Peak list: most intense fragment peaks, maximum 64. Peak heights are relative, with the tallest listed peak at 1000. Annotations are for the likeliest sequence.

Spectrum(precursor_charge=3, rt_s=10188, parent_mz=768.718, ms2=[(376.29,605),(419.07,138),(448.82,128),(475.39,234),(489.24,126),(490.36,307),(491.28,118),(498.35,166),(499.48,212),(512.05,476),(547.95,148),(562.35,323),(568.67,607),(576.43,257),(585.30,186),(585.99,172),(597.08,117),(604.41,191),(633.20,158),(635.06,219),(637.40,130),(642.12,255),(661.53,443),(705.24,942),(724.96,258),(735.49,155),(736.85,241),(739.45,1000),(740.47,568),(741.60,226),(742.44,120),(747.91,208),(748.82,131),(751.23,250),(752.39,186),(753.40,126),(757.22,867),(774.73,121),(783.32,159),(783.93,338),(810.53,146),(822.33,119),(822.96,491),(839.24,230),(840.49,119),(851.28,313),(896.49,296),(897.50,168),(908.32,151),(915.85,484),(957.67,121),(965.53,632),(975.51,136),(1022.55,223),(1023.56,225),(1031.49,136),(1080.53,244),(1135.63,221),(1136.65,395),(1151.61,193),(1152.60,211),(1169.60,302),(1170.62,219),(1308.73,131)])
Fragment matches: 739.45 b4+, 705.24 b10++, 376.29 y1+, 740.47 b4+ M+1, 490.36 y2+, 1169.60 y9+, 896.49 y6+, 576.43 y9-H2O++, 642.12 y10++, 1022.55 b6+, 1135.63 b7+, 1170.62 y9+ M+1, 499.48 y7++, 1151.61 y9-H2O+, 585.30 y9++, 752.39 y4+, 897.50 y6+ M+1, 783.32 y12++, 547.95 y8-H2O++, 637.40 y3+, 448.82 y6++, 491.28 y2+ M+1, 597.08 b8++
Peptide candidates:
  [TMT6plex]-SFFQPWLGDTGSDM[Oxidation]NK[TMT6plex]	0.99
Mods: a TMT 6/10/11-plex tag on the N-terminus, oxidation on M14 and a TMT 6/10/11-plex tag on K16; Formula: C98[13C]8H156N22[15N]2O31S; Theoretical neutral mass: 2303.1298 Da; Bond coverage: 10 of 15; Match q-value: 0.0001; Neutral mass: 2303.132 Da; Stretches of unproven order: S1-Q4, P5-W6, G11-S12

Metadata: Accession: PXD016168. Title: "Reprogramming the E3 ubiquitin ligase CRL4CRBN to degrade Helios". The sample was obtained from Homo sapiens. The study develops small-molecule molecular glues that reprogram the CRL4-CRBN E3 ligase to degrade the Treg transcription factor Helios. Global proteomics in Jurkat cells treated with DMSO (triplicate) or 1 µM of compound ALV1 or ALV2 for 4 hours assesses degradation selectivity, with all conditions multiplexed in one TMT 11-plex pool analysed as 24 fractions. Experimental condition: run type: fraction series; strain: Jurkat; material: cells; health: T-cell acute lymphoblastic leukemia cell line; time: 4 hours; tmt channels: vehicle (DMSO) x3, ALV1 1 µM, ALV2 1 µM; fraction: 8. Enzyme: trypsin. Fragmentation by CID; spectra measured on Orbitrap Fusion Lumos. Fragment m/z values are accurate only to about 0.5.